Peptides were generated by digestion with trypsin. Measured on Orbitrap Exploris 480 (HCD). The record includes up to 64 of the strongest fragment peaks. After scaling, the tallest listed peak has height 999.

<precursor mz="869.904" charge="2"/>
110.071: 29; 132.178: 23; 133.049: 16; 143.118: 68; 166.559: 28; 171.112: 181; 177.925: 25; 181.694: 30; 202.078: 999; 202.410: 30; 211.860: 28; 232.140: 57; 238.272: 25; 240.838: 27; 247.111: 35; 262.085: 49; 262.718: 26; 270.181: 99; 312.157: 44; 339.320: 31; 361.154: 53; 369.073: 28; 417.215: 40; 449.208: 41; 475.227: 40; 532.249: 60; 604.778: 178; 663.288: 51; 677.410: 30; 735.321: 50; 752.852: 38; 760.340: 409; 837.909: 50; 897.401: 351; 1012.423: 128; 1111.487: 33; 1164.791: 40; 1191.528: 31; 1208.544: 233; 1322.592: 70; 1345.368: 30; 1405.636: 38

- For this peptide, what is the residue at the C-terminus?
  Arginine, written R.

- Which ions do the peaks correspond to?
  232.14 is y2; 475.23 is y5; 532.25 is y6; 663.29 is y7; 760.34 is y8; 897.40 is y9; 449.21 is y9(2+); 1012.42 is y10; 1111.49 is y11; 1208.54 is y12; 604.78 is y12(2+); 1322.59 is y13; 735.32 is y14(2+); 171.11 is b2; 270.18 is b3; 417.22 is b4; 1191.53 is y12-NH3; 1405.64 is y14-CH4SO; 143.12 is a2; 837.91 is prec-CH4SO(2+); 247.11 is int(VM(ox)); 262.09 is int(M(ox)N); 312.16 is int(PVD); 361.15 is int(VM(ox)N); 110.07 is imm H

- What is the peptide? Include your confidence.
  AVVM(ox)NPVDHPMGGGEGR, probability 99%

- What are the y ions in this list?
  y2, y5, y6, y7, y8, y9, y10, y11, y12, y13 and y14.

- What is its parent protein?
  Large ribosomal subunit protein uL2 (rplB, A0A1Z3W7B8, Chryseobacterium indologenes), residues 222 to 238 (other genes whose proteins hold it: 1).

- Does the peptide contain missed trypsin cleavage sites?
  None.

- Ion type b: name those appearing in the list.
  b2, b3 and b4.